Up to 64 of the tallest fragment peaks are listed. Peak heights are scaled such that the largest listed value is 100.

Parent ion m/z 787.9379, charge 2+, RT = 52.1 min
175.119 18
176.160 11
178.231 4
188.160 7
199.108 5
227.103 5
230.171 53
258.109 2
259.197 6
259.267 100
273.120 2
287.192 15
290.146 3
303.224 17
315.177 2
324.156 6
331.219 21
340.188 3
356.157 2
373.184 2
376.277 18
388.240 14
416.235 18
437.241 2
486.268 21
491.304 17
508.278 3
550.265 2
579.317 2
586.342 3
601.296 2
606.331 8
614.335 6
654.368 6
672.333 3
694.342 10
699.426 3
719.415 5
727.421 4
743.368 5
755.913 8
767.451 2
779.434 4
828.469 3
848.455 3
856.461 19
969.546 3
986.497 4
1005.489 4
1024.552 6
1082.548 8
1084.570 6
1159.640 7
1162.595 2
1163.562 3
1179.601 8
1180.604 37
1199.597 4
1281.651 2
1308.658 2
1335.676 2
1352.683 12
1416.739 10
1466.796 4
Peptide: (tmt)-GEPTLELN(deam)DK(tmt) (0.99)
Modifications: a TMT 6/10/11-plex tag on the N-terminus, deamidation on N8 and a TMT 6/10/11-plex tag on K10
Elemental formula: C63[13C]8H117N13[15N]2O24
Monoisotopic mass: 1573.8605 Da
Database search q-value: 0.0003
Protein match: Glutamine synthetase (glnA, P12425)
Protein's organism: Bacillus subtilis
Observed mass: 1573.861 Da
What each peak is: 230.171 (whole tag), 856.461 (b6), 376.277 (y1), 416.235 (b2), 491.304 (y2), 287.192 (b1), 388.240 (a2), 606.331 (y3), 1159.640 (y8), 1084.570 (b8), 614.335 (b4), 259.197 (a1), 719.415 (y4), 727.421 (b5), 1199.597 (b9), 699.426 (a5), 828.469 (a6), 969.546 (b7), 848.455 (y5), 586.342 (a4)

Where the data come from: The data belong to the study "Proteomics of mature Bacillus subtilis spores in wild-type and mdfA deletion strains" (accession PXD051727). The origin of the sample is Bacillus subtilis PY79. Sample details: strain: PY79; material: mature spores; extract: high pH reversed-phase peptide fraction; fraction: 1. The protease here was trypsin. The spectra were recorded on Orbitrap Fusion.